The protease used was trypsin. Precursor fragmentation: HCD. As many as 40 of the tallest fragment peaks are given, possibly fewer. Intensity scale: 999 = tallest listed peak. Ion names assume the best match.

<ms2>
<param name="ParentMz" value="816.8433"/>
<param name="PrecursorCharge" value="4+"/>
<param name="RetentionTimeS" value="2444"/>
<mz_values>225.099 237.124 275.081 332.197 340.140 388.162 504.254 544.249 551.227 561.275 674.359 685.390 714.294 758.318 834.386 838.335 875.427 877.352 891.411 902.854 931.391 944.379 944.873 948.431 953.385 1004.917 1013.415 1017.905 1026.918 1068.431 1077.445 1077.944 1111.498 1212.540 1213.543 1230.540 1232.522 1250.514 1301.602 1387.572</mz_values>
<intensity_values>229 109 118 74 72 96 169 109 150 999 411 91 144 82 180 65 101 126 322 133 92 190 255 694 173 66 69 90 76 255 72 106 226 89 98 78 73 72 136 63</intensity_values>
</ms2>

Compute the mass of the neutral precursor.
The neutral mass is 3263.344 Da, from (m/z − 1.00728) × 4.

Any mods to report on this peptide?
Yes, it carries carbamidomethylation on C13 and carbamidomethylation on C21.

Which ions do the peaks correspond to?
y4 (504.25), y5 +G (561.28), y6 +L (674.36), y7 +C(cam) (834.39), y8 +G (891.41), y9 +G (948.43), y10 +Y (1111.50), y11 +T (1212.54), b2 +HS (225.10), b3 +Y (388.16), b4 +Y (551.23), b5 +Y (714.29), b6 +Y (877.35), b10 (1250.51), b11 +H (1387.57), b12++ +Q (758.32), b13++ +C(cam) (838.34), b14++ +E (902.85), b15++ +T (953.39), b16++ +F (1026.92), b17++ +T (1077.45), y5-NH3 (544.25), b15-H2O++ (944.38), b15-NH3++ (944.87), b16-H2O++ (1017.91), b17-H2O++ (1068.43), internal GGC(cam) (275.08), b17++ M+1 (1077.94), y11 M+1 (1213.54)

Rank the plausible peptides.
HSYYYYNTASHQC(cam)ETFTYGGC(cam)LGNTNR, 0.99

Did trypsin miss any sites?
None were missed.

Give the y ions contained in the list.
y4, y5, y6, y7, y8, y9, y10 and y11.